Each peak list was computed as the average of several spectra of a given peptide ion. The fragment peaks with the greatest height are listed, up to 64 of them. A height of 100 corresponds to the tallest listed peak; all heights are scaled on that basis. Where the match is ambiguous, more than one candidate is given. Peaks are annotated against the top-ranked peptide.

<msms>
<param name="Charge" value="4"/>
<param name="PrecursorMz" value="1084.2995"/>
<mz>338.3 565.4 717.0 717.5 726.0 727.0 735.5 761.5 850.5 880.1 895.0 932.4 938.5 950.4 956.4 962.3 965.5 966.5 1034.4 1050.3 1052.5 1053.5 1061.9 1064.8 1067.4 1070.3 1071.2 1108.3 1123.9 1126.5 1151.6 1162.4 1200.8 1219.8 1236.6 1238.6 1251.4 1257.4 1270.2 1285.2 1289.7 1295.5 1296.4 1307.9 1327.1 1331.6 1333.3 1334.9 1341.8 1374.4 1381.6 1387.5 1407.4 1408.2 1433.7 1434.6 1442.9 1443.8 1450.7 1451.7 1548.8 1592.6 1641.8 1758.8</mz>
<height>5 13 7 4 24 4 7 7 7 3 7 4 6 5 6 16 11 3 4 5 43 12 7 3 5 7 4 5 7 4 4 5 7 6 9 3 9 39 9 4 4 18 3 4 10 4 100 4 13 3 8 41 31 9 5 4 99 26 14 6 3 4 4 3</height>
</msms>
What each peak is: 338.3 (y2); 565.4 (y4); 717.5 (y6-H2O); 726.0 (y13^2); 735.5 (y6); 850.5 (y7); 962.3 (b27^3); 965.5 (y8); 966.5 (y8 isotope); 1052.5 (y9); 1053.5 (y9 isotope); 1151.6 (y10); 1236.6 (y34^3); 1238.6 (y11); 1251.4 (b36-H2O^3); 1257.4 (b36^3); 1270.2 (y35^3); 1285.2 (b24^2); 1295.5 (b37^3); 1327.1 (b38-H2O^3); 1341.8 (b25^2); 1387.5 (b39^3); 1407.4 (b26^2); 1442.9 (b27^2); 1450.7 (y13); 1451.7 (y13 isotope); 1548.8 (b29^2); 1592.6 (b30^2); 1641.8 (b31^2)
Best candidate: LTQALTGQLSIPIKFEYSNGHVGNLMAPDSVSDDGLNIYR
Match confidence: 99%
Chemical formula: C191H301N51O62S | Taxon: Gallus gallus | Residues the ladder does not order: L1-L5, G7-N24, P28-D29, G35-L36

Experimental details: Derived from Gallus gallus. Fragmented by CID. Fragment m/z values are accurate only to about 0.5.